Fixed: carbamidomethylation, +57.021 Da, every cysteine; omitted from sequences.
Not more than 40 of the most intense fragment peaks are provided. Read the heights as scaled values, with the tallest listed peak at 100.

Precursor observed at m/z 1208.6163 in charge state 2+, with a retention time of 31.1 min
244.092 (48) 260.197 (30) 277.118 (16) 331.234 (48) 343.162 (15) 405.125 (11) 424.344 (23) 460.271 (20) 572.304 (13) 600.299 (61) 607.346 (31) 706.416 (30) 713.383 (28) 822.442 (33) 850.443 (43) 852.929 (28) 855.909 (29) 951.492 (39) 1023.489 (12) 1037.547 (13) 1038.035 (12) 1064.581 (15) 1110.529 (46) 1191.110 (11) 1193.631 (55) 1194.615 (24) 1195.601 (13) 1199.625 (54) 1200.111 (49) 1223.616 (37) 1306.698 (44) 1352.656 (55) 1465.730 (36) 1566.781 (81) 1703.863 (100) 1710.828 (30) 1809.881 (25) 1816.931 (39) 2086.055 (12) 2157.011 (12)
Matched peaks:
260.197 y2 +IK
331.234 y3 +A
460.271 y4 +E
607.346 y5 +F
706.416 y6 +V
1023.489 y9 +SDD
1110.529 y10 +S
1223.616 y11 +L
1352.656 y12 +E
1465.730 y13 +I
1566.781 y14 +T
1703.863 y15 +H
1816.931 y16 +L
1037.547 y19++ +SGL
244.092 b2 +DQ
343.162 b3 +V
600.299 b6 +SGL
713.383 b7 +L
850.443 b8 +H
951.492 b9 +T
1064.581 b10 +I
1193.631 b11 +E
1306.698 b12 +L
1710.828 b16
855.909 b16++
1809.881 b17 +V
2157.011 b20 +FEA
572.304 a6
822.442 a8
1199.625 precursor-H2O++
1200.111 precursor-NH3++
277.118 internal FE
405.125 internal SSDD
Rank 1: DQVSGLLHTIELSSDDVFEAIK 0.99
Explained intensity: 91% | Cleavages seen: 15 of 21 | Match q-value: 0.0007 | Protein match: Cell shape-determining protein MreB (mreB, A0A2A6WC03) | Species: Helicobacter pylori | Residues whose order the peaks leave open: D1-Q2, S4-L6, S14-D16, I21-K22

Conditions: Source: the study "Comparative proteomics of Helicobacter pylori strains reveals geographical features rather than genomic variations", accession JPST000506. Conditions of this sample: organism: Helicobacter pylori. Protein cleavage by trypsin.